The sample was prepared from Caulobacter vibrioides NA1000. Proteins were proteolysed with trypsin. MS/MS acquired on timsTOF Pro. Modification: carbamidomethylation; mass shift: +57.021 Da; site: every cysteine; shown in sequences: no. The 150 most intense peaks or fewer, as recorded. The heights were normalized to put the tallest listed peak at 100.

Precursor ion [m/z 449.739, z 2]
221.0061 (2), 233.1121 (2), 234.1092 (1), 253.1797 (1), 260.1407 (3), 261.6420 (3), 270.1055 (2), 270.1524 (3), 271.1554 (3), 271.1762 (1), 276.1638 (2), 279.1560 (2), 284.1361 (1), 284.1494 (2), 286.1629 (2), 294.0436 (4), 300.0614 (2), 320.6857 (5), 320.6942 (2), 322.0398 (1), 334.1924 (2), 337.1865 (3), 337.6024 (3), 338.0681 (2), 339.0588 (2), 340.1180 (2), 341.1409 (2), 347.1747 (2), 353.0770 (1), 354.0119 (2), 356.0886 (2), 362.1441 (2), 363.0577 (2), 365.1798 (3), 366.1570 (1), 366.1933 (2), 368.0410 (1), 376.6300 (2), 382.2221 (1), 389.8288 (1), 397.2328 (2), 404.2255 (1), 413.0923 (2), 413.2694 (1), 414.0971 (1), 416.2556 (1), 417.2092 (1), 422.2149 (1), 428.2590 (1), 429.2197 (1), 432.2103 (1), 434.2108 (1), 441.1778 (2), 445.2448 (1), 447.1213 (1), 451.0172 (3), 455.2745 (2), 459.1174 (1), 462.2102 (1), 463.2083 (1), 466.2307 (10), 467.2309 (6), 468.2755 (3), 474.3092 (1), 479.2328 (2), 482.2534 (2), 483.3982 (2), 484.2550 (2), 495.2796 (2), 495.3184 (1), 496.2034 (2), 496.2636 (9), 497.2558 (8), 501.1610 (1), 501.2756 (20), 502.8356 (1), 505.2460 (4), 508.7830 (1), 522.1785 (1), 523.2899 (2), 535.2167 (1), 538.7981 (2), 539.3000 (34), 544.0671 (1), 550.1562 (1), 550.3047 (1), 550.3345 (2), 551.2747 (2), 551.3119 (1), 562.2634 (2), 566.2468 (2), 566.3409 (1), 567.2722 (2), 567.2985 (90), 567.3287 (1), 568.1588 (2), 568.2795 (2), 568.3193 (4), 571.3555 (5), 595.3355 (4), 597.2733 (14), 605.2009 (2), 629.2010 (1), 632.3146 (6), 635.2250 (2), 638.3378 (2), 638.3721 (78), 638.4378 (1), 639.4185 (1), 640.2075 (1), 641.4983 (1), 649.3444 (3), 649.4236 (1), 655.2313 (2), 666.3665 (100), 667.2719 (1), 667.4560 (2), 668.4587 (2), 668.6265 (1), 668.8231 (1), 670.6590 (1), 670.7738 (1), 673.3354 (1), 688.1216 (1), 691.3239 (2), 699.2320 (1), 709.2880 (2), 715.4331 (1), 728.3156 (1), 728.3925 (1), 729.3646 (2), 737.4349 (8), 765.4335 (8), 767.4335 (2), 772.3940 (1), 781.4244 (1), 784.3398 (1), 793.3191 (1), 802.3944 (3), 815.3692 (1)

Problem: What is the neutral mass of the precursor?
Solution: Neutral mass = 2 × (m/z − 1.00728) = 897.463 Da.

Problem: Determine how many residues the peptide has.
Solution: The peptide has 9 residues.

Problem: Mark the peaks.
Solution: 233.1121 is y2, 284.1494 is b6++, 382.2221 is b4, 479.2328 is b5-NH3, 496.2636 is b5, 539.3000 is a6, 567.2985 is b6, 638.3721 is a7, 649.3444 is b7-NH3, 666.3665 is b7, 737.4349 is a8, 765.4335 is b8

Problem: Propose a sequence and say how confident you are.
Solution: AGRPNAVVD
Probability correct: 0.90

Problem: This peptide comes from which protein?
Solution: Xaa-pro dipeptidyl-peptidase (CCNA_02237, A0A0H3CBJ5), residues 253 to 261.

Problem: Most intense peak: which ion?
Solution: The signal at m/z 666.3665 corresponds to b7, namely the first 7 residues (AGRPNAV), charge 1+.